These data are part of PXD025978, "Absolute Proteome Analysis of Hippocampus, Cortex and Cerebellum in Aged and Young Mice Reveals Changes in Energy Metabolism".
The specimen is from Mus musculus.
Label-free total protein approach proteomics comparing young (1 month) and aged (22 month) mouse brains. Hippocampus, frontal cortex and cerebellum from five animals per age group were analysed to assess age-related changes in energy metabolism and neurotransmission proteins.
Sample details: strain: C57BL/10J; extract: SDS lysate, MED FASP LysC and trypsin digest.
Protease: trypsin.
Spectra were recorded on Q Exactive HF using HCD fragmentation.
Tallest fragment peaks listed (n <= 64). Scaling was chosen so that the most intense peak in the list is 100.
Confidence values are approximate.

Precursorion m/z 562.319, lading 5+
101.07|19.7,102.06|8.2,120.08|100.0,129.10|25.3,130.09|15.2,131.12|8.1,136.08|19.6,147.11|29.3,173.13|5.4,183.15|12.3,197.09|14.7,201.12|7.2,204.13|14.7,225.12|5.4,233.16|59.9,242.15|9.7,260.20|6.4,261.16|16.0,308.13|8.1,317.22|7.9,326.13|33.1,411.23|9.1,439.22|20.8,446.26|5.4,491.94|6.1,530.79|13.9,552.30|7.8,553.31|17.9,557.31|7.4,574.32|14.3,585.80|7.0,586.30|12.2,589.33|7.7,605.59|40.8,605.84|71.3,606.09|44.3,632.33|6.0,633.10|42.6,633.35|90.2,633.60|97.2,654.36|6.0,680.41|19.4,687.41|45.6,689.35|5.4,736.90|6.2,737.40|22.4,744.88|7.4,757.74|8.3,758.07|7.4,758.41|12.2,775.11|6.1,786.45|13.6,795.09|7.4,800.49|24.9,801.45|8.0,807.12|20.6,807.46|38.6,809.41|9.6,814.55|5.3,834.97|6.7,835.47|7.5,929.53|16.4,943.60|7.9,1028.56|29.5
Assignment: FLQPGSQRKPPPDGPYVEVVRTVLK (very likely, 90%)
Modifications: none; Formula: C129H207N35O35; Monoisotopic mass: 2806.5494 Da; Bonds covered: 10 of 24; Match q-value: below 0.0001; Organism: Mus musculus; Precursor neutral mass: 2806.559 Da
Explained peaks: 120.08 is imm. F | 233.16 is a_2 | 807.46 is y_22^3 isotope | 147.11 is y_1 | 129.10 is y_1-H2O | 807.12 is y_22^3 | 101.07 is imm. Q | 136.08 is imm. Y | 680.41 is y_12^2 | 261.16 is b_2 | 130.09 is y_1-NH3 | 786.45 is y_14^2 | 102.06 is imm. E | 943.60 is y_8 | 589.33 is y_16^3 | 835.47 is y_15^2 isotope | 744.88 is b_14-NH3^2 | 834.97 is y_15^2 | 260.20 is y_2 | 814.55 is y_7